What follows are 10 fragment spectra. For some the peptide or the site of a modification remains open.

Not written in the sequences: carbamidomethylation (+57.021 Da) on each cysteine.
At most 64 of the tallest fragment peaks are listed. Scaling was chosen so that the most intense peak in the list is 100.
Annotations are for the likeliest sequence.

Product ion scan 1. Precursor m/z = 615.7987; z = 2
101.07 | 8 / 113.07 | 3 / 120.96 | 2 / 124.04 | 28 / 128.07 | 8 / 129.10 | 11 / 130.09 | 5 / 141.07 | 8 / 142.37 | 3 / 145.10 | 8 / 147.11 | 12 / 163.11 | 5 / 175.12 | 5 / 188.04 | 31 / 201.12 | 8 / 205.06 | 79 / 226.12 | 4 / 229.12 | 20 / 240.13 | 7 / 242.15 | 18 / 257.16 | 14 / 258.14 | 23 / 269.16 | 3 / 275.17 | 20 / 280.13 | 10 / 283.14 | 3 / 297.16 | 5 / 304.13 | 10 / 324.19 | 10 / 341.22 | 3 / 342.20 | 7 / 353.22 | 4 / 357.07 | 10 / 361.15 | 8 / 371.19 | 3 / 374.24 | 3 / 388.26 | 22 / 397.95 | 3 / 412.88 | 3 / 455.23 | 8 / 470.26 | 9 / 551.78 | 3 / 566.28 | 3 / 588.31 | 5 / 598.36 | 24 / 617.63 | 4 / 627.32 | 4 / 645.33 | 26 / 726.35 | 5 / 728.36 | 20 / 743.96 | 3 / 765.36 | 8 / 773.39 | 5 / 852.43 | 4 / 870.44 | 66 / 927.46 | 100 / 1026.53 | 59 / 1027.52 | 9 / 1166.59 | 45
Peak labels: [(147.11, "y1"), (588.31, "y5"), (645.33, "y6"), (773.39, "y7"), (870.44, "y8"), (927.46, "y9"), (1026.53, "y10"), (205.06, "b2"), (304.13, "b3"), (361.15, "b4"), (129.10, "y1-H2O"), (130.09, "y1-NH3"), (627.32, "y6-H2O"), (852.43, "y8-H2O"), (455.23, "y9-H2O 2+"), (141.07, "b2-CH4SO"), (240.13, "b3-CH4SO"), (297.16, "b4-CH4SO"), (226.12, "int. PQ"), (283.14, "int. GPQ"), (101.07, "Imm-Q")]
Likeliest peptide: GM(ox)VGPQGP(ox)RGDK (confidence 0.70)
Neutral mass: 1229.583 Da

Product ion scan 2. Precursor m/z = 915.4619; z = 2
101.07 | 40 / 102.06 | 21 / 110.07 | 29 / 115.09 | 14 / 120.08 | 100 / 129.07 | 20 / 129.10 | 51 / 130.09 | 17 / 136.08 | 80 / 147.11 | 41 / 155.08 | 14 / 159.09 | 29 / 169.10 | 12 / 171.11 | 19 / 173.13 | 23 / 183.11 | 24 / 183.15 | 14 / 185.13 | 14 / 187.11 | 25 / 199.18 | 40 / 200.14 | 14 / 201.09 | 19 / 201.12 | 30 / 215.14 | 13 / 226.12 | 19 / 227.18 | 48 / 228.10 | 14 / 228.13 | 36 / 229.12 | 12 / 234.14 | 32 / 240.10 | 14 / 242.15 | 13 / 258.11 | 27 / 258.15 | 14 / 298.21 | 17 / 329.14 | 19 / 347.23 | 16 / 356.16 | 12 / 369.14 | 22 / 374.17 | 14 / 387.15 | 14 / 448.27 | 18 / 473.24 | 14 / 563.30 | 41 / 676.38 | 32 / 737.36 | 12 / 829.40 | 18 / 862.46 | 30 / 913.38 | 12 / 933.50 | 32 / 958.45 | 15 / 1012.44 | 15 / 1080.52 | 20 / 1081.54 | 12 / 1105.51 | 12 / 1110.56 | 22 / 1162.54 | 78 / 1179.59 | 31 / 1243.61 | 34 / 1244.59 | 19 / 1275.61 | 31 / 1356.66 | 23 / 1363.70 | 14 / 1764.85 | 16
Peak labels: [(147.11, "y1"), (234.14, "y2"), (347.23, "y3"), (448.27, "y4"), (563.30, "y5"), (676.38, "y6"), (862.46, "y7"), (933.50, "y8"), (1080.52, "y9"), (1243.61, "y10"), (1356.66, "y11"), (129.07, "b2"), (228.13, "b3"), (473.24, "b6"), (129.10, "y1-H2O"), (130.09, "y1-NH3"), (101.07, "a2"), (200.14, "a3"), (258.15, "int. AVS"), (136.08, "Imm-Y"), (159.09, "Imm-W")]
Likeliest peptide: GAVSSALYM(ox)AWLDTLSK at M+1 (confidence 0.99)
Backbone bonds with an ion: 13 of 16 | Neutral mass: 1828.909 Da (M+1 peak)

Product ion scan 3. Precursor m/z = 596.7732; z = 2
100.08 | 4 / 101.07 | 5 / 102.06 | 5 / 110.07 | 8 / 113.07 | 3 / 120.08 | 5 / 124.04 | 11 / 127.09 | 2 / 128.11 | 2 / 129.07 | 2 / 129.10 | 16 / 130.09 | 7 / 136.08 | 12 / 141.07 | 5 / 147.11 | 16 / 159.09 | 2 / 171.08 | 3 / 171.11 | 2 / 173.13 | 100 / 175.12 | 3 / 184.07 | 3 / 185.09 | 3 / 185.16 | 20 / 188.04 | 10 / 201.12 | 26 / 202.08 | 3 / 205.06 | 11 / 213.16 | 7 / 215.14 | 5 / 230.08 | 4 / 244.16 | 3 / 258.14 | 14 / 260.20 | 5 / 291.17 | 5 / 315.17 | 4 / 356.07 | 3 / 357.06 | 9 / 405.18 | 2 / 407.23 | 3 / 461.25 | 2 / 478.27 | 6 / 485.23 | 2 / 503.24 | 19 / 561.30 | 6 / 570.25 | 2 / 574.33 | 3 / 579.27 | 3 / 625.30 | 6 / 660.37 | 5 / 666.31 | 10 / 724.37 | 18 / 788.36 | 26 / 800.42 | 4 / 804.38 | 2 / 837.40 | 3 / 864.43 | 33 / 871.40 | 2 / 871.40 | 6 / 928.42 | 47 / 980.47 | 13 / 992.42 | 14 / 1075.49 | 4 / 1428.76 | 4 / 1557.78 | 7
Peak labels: [(147.11, "y1"), (260.20, "y2"), (625.30, "y5"), (788.36, "y6"), (992.42, "y8"), (201.12, "b2"), (258.14, "b3"), (405.18, "b4"), (129.10, "y1-H2O"), (130.09, "y1-NH3"), (871.40, "y7-CH4SO"), (928.42, "y8-CH4SO"), (173.13, "a2"), (136.08, "Imm-Y")]
Likeliest peptide: SLGM(ox)YM(diox)AMLK (confidence 0.55) or SLGM(ox)YMAM(diox)LK (confidence 0.30)
These differ only in where the modification sits.
Neutral mass: 1191.532 Da

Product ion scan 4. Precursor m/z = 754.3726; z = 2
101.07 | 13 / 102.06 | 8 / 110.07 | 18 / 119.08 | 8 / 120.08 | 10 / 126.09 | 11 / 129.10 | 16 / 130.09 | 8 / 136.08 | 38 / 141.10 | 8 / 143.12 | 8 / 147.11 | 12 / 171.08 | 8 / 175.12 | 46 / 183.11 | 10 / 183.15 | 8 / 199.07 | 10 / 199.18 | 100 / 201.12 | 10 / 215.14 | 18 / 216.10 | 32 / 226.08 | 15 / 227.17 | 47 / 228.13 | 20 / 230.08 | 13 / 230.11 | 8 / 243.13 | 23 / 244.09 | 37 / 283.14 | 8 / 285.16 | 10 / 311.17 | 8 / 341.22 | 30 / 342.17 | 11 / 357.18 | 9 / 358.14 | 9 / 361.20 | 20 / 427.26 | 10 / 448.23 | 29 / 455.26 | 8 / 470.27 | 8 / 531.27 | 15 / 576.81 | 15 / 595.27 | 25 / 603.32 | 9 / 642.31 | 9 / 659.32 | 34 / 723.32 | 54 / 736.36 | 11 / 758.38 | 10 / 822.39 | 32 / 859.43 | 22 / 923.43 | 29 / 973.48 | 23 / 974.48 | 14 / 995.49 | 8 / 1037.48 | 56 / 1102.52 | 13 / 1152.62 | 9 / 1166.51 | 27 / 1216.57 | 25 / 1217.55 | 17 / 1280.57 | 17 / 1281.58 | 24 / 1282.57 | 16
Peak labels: [(175.12, "y1"), (361.20, "y2"), (448.23, "y3"), (595.27, "y4"), (723.32, "y5"), (822.39, "y6"), (923.43, "y7"), (1037.48, "y8"), (1166.51, "y9"), (1280.57, "y10"), (227.17, "b2"), (341.22, "b3"), (470.27, "b4"), (659.32, "y5-CH4SO"), (973.48, "y8-CH4SO"), (1102.52, "y9-CH4SO"), (1216.57, "y10-CH4SO"), (199.18, "a2"), (183.11, "int. TV-H2O"), (201.12, "int. TV"), (216.10, "int. NT"), (226.08, "int. NE-H2O"), (228.13, "int. LN"), (244.09, "int. NE"), (357.18, "int. LNE"), (358.14, "int. NEN"), (101.07, "Imm-Q"), (102.06, "Imm-E")]
Likeliest peptide: ILNENTVQM(ox)SWR at M+1 (confidence 0.99)
Backbone bonds with an ion: 10 of 11 | Neutral mass: 1506.731 Da (M+1 peak)

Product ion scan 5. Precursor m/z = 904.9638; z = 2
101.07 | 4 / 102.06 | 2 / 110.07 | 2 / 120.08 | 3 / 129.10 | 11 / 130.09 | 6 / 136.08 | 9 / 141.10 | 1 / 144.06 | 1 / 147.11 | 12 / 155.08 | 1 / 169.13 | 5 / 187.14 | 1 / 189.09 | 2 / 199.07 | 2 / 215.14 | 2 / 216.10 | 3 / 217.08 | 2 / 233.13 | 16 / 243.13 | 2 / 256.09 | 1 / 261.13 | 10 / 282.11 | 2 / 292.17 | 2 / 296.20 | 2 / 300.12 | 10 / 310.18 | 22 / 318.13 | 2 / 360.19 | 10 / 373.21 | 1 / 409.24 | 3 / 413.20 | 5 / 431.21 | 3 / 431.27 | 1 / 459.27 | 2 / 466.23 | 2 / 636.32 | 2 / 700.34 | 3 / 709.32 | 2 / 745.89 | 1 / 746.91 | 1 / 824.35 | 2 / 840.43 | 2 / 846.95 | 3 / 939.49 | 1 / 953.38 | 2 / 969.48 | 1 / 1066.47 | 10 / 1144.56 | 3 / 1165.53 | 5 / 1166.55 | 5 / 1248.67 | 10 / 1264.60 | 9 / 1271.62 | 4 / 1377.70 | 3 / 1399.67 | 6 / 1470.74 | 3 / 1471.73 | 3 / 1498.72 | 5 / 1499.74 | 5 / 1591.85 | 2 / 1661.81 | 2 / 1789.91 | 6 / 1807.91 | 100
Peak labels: [(147.11, "y1"), (310.18, "y2"), (409.24, "y3"), (1248.67, "y11"), (1377.70, "y12"), (745.89, "y13 2+"), (1591.85, "y14"), (846.95, "y15 2+"), (217.08, "b2"), (318.13, "b3"), (431.21, "b4"), (1271.62, "b12"), (636.32, "b12 2+"), (1399.67, "b13"), (700.34, "b13 2+"), (1498.72, "b14"), (1661.81, "b15"), (129.10, "y1-H2O"), (130.09, "y1-NH3"), (292.17, "y2-H2O"), (199.07, "b2-H2O"), (300.12, "b3-H2O"), (413.20, "b4-H2O"), (939.49, "b9-H2O"), (189.09, "a2"), (1807.91, "p"), (101.07, "Imm-Q"), (102.06, "Imm-E"), (136.08, "Imm-Y")]
Likeliest peptide: DTTLEGLARGEQQVYK at M+1 (confidence 0.99)
Backbone bonds with an ion: 9 of 15 | Neutral mass: 1807.913 Da (M+1 peak)

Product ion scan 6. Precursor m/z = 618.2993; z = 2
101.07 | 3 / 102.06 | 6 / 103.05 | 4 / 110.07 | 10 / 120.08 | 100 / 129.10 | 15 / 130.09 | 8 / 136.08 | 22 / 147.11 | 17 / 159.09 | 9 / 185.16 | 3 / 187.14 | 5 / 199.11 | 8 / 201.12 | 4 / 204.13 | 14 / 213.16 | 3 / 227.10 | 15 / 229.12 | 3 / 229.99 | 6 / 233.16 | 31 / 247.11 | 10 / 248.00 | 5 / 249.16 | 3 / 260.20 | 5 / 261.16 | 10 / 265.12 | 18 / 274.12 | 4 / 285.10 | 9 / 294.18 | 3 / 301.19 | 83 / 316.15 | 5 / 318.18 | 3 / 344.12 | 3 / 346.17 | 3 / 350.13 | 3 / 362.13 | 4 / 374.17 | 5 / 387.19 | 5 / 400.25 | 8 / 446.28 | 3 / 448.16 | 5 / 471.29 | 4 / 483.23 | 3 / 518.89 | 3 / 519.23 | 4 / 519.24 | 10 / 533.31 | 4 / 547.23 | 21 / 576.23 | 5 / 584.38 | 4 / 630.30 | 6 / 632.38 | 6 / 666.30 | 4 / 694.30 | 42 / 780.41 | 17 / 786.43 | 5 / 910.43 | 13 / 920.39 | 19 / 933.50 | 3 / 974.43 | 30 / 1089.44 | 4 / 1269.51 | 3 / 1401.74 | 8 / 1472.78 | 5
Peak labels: none
Likeliest peptide: no reliable match
Neutral mass: 1234.584 Da

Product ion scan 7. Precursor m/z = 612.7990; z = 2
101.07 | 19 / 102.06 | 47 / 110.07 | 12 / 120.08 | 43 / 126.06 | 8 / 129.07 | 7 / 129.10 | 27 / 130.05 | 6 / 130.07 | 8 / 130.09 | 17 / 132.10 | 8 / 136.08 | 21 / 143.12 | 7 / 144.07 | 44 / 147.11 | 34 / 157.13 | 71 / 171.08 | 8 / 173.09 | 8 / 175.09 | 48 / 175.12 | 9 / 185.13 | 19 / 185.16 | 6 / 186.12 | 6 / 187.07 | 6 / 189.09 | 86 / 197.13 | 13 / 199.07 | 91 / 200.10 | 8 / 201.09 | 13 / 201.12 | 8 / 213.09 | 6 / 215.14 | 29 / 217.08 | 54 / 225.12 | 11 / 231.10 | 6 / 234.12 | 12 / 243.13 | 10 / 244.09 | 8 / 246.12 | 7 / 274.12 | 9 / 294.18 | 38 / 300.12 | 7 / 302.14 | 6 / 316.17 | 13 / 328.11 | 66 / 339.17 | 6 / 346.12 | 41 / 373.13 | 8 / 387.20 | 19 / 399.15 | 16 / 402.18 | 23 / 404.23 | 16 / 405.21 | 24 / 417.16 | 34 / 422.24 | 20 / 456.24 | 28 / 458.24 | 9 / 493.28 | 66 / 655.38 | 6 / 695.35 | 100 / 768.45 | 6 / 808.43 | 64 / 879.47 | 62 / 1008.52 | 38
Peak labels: [(147.11, "y1"), (294.18, "y2"), (422.24, "y3"), (493.28, "y4"), (695.35, "y5"), (808.43, "y6"), (879.47, "y7"), (1008.52, "y8"), (217.08, "b2"), (346.12, "b3"), (417.16, "b4"), (129.10, "y1-H2O"), (130.09, "y1-NH3"), (404.23, "y3-H2O"), (405.21, "y3-NH3"), (199.07, "b2-H2O"), (328.11, "b3-H2O"), (399.15, "b4-H2O"), (189.09, "a2"), (157.13, "int. AI-CO"), (173.09, "int. EA-CO"), (185.13, "int. AI"), (200.10, "int. AQ"), (201.09, "int. EA"), (213.09, "int. TE-H2O"), (231.10, "int. TE"), (246.12, "int. W(ox)A-CO"), (274.12, "int. W(ox)A"), (302.14, "int. TEA"), (316.17, "int. IW(ox)"), (387.20, "int. AIW(ox)"), (402.18, "int. W(ox)AQ"), (458.24, "int. AIW(ox)A"), (101.07, "Imm-Q"), (102.06, "Imm-E"), (120.08, "Imm-F")]
Likeliest peptide: DTEAIW(ox)AQFK (confidence 0.90)
Backbone bonds with an ion: 8 of 9 | Neutral mass: 1223.583 Da

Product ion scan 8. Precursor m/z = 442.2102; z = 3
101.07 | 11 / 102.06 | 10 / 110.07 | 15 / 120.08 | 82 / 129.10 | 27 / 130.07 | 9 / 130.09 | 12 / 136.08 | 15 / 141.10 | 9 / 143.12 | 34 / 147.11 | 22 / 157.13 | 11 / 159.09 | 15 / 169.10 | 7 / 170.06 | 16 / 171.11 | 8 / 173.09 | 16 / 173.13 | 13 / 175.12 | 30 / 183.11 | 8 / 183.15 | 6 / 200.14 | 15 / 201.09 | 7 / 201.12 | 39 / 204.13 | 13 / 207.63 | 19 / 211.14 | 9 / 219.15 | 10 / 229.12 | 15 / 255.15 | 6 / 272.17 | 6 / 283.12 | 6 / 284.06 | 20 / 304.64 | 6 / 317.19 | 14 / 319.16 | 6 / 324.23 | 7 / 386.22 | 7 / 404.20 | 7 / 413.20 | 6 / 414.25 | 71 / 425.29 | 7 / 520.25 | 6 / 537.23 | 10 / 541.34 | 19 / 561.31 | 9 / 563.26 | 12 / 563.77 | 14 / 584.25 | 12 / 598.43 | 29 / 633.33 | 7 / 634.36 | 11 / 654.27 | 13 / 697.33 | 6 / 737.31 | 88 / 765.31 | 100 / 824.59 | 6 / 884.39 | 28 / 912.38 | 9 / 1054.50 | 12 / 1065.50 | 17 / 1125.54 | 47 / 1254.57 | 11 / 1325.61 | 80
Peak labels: none
Likeliest peptide: unknown
Neutral mass: 1323.609 Da

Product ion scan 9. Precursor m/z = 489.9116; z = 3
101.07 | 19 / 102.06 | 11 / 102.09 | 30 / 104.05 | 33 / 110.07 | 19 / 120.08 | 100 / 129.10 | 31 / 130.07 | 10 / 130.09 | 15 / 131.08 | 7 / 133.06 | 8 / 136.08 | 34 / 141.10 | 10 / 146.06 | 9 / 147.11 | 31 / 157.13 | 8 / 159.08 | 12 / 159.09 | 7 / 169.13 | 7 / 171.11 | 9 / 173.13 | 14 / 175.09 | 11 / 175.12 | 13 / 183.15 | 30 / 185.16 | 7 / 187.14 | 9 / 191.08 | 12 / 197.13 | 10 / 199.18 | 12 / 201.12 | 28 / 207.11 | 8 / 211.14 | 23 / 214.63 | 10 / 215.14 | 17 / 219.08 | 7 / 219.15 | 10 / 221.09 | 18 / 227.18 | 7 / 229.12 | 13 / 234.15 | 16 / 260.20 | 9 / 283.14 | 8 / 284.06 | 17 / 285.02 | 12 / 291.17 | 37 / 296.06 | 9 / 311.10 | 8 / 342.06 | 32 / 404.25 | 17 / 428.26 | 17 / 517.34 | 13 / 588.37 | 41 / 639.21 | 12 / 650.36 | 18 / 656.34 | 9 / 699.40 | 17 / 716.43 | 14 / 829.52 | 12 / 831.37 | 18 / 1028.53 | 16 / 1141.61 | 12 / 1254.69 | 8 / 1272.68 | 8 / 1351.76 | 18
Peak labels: [(147.11, "y1"), (234.15, "y2"), (291.17, "y3"), (404.25, "y4"), (517.34, "y5"), (588.37, "y6"), (716.43, "y7"), (829.52, "y8"), (219.08, "b2"), (639.21, "b6"), (129.10, "y1-H2O"), (130.09, "y1-NH3"), (699.40, "y7-NH3"), (1272.68, "y13-CH4SO"), (191.08, "a2"), (101.07, "Imm-Q"), (104.05, "Imm-M")]
Likeliest peptide: MSADSM(ox)LQALLGSK (confidence 0.90) or M(ox)SADSMLQALLGSK (confidence 0.10)
These differ only in where the modification sits.
Backbone bonds with an ion: 9 of 13 | Neutral mass: 1466.713 Da

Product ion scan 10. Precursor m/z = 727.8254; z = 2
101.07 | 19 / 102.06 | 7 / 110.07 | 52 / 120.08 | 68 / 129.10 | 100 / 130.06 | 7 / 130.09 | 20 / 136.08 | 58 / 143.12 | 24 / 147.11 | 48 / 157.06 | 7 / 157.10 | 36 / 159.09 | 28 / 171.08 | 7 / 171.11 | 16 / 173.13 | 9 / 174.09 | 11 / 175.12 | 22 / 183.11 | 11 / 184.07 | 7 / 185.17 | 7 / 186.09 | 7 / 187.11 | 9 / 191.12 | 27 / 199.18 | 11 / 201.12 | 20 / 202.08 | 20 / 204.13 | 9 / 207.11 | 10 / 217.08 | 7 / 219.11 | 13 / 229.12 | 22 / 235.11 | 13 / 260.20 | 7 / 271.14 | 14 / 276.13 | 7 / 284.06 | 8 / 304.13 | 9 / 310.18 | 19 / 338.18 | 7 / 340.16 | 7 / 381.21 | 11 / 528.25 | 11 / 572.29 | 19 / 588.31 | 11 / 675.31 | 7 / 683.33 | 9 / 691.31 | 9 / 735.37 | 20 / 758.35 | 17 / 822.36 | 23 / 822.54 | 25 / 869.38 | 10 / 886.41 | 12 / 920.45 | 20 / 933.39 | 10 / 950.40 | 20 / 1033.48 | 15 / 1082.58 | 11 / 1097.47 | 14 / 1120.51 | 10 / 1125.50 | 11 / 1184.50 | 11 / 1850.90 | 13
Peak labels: [(147.11, "y1"), (310.18, "y2"), (381.21, "y3"), (528.25, "y4"), (691.31, "y5"), (822.36, "y6"), (950.40, "y7"), (1097.47, "y8"), (1184.50, "y9"), (157.10, "b2"), (271.14, "b3"), (130.09, "y1-NH3"), (758.35, "y6-CH4SO"), (886.41, "y7-CH4SO"), (933.39, "y7-NH3"), (1033.48, "y8-CH4SO"), (1120.51, "y9-CH4SO"), (340.16, "b4-H2O"), (129.10, "a2"), (174.09, "int. NS-CO"), (184.07, "int. NS-H2O"), (202.08, "int. NS"), (207.11, "int. SF-CO"), (235.11, "int. SF"), (276.13, "int. FQ"), (101.07, "Imm-Q"), (120.08, "Imm-F"), (136.08, "Imm-Y")]
Likeliest peptide: GVNSFQMYM(ox)AYK (confidence 0.95)
Backbone bonds with an ion: 10 of 11 | Neutral mass: 1453.636 Da

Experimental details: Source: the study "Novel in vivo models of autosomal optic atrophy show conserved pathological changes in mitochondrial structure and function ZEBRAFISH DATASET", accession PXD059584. The biological source of the sample is Danio rerio. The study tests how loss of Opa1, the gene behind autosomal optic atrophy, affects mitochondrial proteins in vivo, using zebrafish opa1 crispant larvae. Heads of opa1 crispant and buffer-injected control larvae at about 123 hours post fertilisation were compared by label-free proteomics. Enzymatic digestion was performed using trypsin. Source instrument: Q Exactive. Charge deconvolution was applied to those fragments whose charge was readable.